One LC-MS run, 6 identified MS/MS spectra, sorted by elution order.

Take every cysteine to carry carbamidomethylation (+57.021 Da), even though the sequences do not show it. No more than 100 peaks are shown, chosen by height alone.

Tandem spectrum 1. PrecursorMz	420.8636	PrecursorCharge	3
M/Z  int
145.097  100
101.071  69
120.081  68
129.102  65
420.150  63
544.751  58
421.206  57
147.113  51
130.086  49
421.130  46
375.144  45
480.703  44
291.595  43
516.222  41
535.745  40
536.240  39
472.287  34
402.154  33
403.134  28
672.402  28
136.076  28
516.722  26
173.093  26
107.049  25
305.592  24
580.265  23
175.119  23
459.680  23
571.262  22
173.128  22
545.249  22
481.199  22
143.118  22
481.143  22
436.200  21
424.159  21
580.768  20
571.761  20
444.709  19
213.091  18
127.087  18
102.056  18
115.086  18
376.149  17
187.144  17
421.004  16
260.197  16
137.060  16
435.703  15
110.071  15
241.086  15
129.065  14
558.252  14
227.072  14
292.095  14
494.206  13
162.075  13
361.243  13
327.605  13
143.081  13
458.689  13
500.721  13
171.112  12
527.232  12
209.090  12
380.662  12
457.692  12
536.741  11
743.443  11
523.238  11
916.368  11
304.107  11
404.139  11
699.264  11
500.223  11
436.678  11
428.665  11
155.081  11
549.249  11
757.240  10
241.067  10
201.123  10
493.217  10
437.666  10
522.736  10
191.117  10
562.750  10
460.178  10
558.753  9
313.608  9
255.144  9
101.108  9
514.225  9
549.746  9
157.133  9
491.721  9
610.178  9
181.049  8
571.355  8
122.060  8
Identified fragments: 101.108 is Imm-K, 102.056 is Imm-E, 120.081 is Imm-F, 129.102 is y1-H2O, 130.086 is y1-NH3, 145.097 is a2, 147.113 is y1, 155.081 is b2-H2O, 173.093 is b2, 260.197 is y2, 361.243 is y3, 435.703 is y7-H2O++, 436.200 is y7-NH3++, 444.709 is y7++, 500.223 is y8-H2O++, 500.721 is y8-NH3++, 535.745 is y9-H2O++, 544.751 is y9++, 545.249 is y9++ isotope, 571.262 is y10-H2O++, 571.761 is y10-H2O++ isotope, 580.265 is y10++, 580.768 is y10++ isotope
Peptide matches:
  TAAENEFVTLK, carrying a calcium ion in place of two protons (+37.947 Da) at an undetermined site: 90%

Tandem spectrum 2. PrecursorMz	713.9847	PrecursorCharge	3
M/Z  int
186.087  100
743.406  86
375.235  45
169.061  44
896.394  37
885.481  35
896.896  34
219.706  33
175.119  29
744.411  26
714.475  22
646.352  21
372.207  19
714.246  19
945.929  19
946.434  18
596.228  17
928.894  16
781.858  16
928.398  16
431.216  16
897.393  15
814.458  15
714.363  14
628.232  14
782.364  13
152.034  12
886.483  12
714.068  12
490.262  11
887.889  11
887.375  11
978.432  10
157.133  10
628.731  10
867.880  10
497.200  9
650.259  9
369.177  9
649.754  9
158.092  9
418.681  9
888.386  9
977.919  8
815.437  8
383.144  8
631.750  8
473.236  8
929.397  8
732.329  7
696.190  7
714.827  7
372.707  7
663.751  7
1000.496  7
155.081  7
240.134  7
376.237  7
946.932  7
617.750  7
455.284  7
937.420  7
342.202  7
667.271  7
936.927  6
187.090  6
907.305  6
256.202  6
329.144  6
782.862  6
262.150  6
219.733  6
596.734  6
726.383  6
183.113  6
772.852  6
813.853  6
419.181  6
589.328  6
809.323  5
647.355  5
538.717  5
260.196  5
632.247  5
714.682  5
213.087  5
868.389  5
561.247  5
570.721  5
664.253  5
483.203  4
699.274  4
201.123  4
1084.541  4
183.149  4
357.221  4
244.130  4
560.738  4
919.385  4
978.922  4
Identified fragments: 155.081 is int. PG, 158.092 is a2, 169.061 is b2-NH3, 175.119 is y1, 183.113 is int. LS-H2O, 186.087 is b2, 187.090 is b2 isotope, 201.123 is int. LS, 240.134 is int. AAP, 262.150 is y2, 329.144 is int. DVN, 357.221 is y3-H2O, 369.177 is int. PGVD, 372.207 is y7++, 372.707 is y7++ isotope, 375.235 is y3, 376.237 is y3 isotope, 473.236 is y4-NH3, 490.262 is y4, 497.200 is b6-NH3, 589.328 is y5, 646.352 is y6, 647.355 is y6 isotope, 726.383 is y7-NH3, 743.406 is y7, 744.411 is y7 isotope, 885.481 is y9, 886.483 is y9 isotope, 896.394 is y18-CH4SO++, 896.896 is y18-CH4SO++ isotope, 897.393 is y18-CH4SO++ 2nd isotope, 919.385 is y18-H2O++, 928.398 is y18++, 928.894 is y18++ isotope, 929.397 is y18++ 2nd isotope, 1000.496 is y10
Peptide matches:
  GQVGGDVNVEM[Oxidation]DAAPGVDLSR, carrying a potassium ion in place of a proton (+37.956 Da) at an undetermined site: 90%
Protein match: Keratin, type I cytoskeletal 14 (KRT14, P02533); Position in protein: 262-282

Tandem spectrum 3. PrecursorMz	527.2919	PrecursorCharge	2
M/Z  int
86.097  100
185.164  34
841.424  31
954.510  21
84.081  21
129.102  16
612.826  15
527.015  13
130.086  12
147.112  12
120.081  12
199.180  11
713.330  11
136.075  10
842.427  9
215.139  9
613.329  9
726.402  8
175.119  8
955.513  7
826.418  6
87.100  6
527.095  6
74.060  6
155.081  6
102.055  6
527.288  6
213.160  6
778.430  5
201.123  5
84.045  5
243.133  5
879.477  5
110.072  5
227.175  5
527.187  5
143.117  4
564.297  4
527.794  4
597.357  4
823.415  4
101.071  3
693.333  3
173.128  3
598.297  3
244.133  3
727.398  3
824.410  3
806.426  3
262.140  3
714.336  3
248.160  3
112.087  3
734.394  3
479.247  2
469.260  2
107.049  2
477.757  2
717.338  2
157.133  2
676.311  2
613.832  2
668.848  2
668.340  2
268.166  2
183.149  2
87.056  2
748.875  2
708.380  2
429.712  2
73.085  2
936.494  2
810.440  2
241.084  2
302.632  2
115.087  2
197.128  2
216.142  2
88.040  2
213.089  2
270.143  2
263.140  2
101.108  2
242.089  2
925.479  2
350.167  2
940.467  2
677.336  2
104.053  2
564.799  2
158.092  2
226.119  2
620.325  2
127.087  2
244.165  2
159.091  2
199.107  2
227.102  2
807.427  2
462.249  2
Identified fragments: 74.060 is Imm-T, 84.045 is Imm-E-H2O, 84.081 is Imm-K-NH3, 86.097 is Imm-L/I, 87.100 is Imm-L/I isotope, 101.108 is Imm-K, 102.055 is Imm-E, 129.102 is y1-H2O, 130.086 is y1-NH3, 147.112 is y1, 185.164 is a2, 197.128 is int. LT-H2O, 213.160 is b2, 215.139 is int. LT, 216.142 is int. LT isotope, 243.133 is int. EL, 248.160 is y2, 350.167 is b3, 477.757 is y8++, 778.430 is a7, 806.426 is b7, 807.427 is b7 isotope, 823.415 is y7-H2O, 841.424 is y7, 842.427 is y7 isotope, 936.494 is y8-H2O, 954.510 is y8, 955.513 is y8 isotope
Peptide matches:
  VLDELTLTK + a sodium ion in place of a proton (+21.982 Da) (site open): 90%
Protein match: Keratin, type I cytoskeletal 10 (KRT10, P13645); Position in protein: 258-266

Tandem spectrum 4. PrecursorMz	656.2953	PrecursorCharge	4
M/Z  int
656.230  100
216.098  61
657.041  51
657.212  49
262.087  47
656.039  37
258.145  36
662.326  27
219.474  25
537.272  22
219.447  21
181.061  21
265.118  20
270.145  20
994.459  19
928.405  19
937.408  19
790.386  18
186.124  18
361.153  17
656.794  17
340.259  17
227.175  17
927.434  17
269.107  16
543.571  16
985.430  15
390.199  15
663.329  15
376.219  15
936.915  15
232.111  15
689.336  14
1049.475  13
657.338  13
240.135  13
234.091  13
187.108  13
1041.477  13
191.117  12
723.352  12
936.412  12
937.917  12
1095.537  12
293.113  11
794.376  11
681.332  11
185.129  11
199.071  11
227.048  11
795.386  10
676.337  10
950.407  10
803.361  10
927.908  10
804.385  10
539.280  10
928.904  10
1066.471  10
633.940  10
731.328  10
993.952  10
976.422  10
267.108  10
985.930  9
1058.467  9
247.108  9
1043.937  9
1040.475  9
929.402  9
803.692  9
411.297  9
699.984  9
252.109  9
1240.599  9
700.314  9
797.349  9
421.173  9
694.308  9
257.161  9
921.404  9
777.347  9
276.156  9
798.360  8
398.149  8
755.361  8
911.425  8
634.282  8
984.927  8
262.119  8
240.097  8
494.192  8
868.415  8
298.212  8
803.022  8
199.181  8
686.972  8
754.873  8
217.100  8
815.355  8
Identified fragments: 199.071 is b2-NH3, 216.098 is b2, 217.100 is b2 isotope, 258.145 is y2-H2O, 276.156 is y2, 361.153 is b3-H2O, 390.199 is y3, 421.173 is int. QYE, 537.272 is y4, 543.571 is b13+++, 633.940 is b16+++, 723.352 is y5, 731.328 is b6-H2O, 777.347 is y6-NH3, 794.376 is y6, 795.386 is y6 isotope, 803.022 is y19+++, 803.361 is y19+++ isotope, 803.692 is y19+++ 2nd isotope, 928.405 is y15-H2O++, 928.904 is y15-H2O++ isotope, 929.402 is y15-H2O++ 2nd isotope, 937.408 is y15++, 937.917 is y15++ isotope, 950.407 is b16++, 985.430 is y16-NH3++, 985.930 is y16-NH3++ isotope, 993.952 is y16++, 994.459 is y8, 1049.475 is y17-NH3++
Peptide matches:
  SQYEQLAEQNRKDAEAWFNEK and a potassium ion in place of a proton (+37.956 Da), position not fixed by the fragments: 90%
Protein match: Keratin, type I cytoskeletal 10 (KRT10, P13645); Position in protein: 323-343

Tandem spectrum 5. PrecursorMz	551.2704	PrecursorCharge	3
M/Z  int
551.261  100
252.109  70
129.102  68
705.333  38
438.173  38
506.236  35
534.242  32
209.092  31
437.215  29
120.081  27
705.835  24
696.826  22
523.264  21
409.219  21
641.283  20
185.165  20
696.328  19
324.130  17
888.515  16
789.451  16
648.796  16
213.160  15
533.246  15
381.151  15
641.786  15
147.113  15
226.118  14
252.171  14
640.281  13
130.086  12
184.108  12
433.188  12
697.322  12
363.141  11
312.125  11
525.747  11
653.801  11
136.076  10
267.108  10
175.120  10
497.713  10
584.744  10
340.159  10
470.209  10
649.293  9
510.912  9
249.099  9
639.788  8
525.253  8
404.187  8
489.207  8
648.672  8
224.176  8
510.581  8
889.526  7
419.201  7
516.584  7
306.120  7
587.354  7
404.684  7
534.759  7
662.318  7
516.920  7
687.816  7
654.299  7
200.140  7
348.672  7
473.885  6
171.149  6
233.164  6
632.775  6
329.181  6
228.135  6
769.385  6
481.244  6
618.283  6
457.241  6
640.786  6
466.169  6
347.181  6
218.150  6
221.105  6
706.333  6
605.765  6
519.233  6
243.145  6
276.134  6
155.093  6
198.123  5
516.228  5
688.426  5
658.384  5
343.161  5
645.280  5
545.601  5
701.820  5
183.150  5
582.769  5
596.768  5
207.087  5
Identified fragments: 129.102 is y1-H2O, 130.086 is y1-NH3, 147.113 is y1, 200.140 is y2-H2O, 218.150 is y2, 226.118 is b2-NH3, 243.145 is b2, 312.125 is b5++, 329.181 is y3-NH3, 433.188 is b7++, 457.241 is y4-NH3, 489.207 is b8-NH3++, 497.713 is b8++, 545.601 is parent-NH3+++, 582.769 is y10-H2O++, 587.354 is y5, 639.788 is y11-H2O++, 640.281 is y11-NH3++, 640.786 is y11-NH3++ isotope, 645.280 is b11-NH3++, 648.796 is y11++, 649.293 is y11++ isotope, 653.801 is b11++, 654.299 is b11++ isotope, 658.384 is y6, 696.328 is y12-H2O++, 696.826 is y12-NH3++, 697.322 is y12-NH3++ isotope, 705.333 is y12++, 705.835 is y12++ isotope, 706.333 is y12++ 2nd isotope, 769.385 is y13++
Peptide matches:
  NKLNDLEEALQQAK with a calcium ion in place of two protons (+37.947 Da) (unlocalised): 90%
Protein match: Keratin, type II cytoskeletal 2 epidermal (KRT2, P35908); Position in protein: 440-453

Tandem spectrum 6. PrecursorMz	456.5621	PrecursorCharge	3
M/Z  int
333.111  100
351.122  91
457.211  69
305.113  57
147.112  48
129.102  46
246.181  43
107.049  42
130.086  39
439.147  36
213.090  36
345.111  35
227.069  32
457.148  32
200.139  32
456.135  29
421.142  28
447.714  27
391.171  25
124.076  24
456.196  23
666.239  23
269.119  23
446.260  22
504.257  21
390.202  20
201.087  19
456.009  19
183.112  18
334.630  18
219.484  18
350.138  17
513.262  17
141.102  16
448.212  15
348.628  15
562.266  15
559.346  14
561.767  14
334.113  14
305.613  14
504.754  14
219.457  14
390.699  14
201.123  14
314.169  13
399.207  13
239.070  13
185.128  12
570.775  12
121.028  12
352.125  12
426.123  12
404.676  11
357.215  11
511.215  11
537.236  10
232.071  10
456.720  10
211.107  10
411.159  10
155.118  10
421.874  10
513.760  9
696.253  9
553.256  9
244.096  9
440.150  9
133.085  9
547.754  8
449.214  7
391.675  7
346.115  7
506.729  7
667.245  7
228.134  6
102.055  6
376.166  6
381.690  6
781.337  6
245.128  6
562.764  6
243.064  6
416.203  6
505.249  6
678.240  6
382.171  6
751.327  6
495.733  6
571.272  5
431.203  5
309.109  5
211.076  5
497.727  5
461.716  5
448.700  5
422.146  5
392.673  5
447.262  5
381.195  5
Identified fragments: 102.055 is Imm-E, 129.102 is y1-H2O, 130.086 is y1-NH3, 147.112 is y1, 200.139 is a2, 211.107 is b2-NH3, 228.134 is b2, 246.181 is y2, 357.215 is y3-H2O, 446.260 is y4, 447.262 is y4 isotope, 559.346 is y5, 561.767 is y10-H2O++, 562.266 is y10-NH3++, 562.764 is y10-NH3++ isotope, 570.775 is y10++, 571.272 is y10++ isotope, 678.240 is b6-H2O, 696.253 is b6
Peptide matches:
  NLDLDSIIAEVK + a calcium ion in place of two protons (+37.947 Da) (site open): 90%

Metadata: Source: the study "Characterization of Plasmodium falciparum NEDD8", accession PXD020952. The sample originates from Plasmodium falciparum D10. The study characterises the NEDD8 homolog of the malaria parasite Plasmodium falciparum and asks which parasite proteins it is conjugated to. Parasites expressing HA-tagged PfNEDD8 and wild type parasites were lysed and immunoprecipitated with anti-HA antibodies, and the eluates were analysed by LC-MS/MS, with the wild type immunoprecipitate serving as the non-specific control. Conditions of this sample: strain: D10; material: asexual erythrocytic stage parasites (saponin-isolated); genotype: expressing HA-tagged PfNEDD8; treatment: anti-HA immunoprecipitation; medium: RPMI1640-albumax in human erythrocytes; time: asynchronous culture; extract: anti-HA immunoprecipitate, in-gel trypsin digest. Digested with trypsin. Instrument: Q Exactive HF; fragmentation: HCD.